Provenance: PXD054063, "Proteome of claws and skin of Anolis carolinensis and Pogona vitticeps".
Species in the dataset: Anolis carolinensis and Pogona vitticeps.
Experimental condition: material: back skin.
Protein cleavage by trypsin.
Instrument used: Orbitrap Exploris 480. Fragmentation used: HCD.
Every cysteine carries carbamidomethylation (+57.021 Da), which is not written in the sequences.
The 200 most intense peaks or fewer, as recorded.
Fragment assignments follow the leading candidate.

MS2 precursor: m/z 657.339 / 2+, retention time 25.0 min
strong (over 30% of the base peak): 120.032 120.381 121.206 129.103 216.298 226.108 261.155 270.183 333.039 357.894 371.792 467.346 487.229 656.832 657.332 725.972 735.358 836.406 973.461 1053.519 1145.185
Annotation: a2 129.103, y2 261.155, b3 270.183, y8++ 487.229, y6 735.358, y7 836.406, y8 973.461, b10 1053.519
Rank 1: GVLAHTSNICNK
Confidence: probable
Molecular formula: C54H92N18O18S
Calculated mass: 1312.6558 Da
Explained intensity: 48%
Bond coverage: 5 of 11
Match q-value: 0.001
Organism: Pogona vitticeps
Neutral mass: 1312.663 Da
Order not shown by the fragments: G1-L3, S7-C10, N11-K12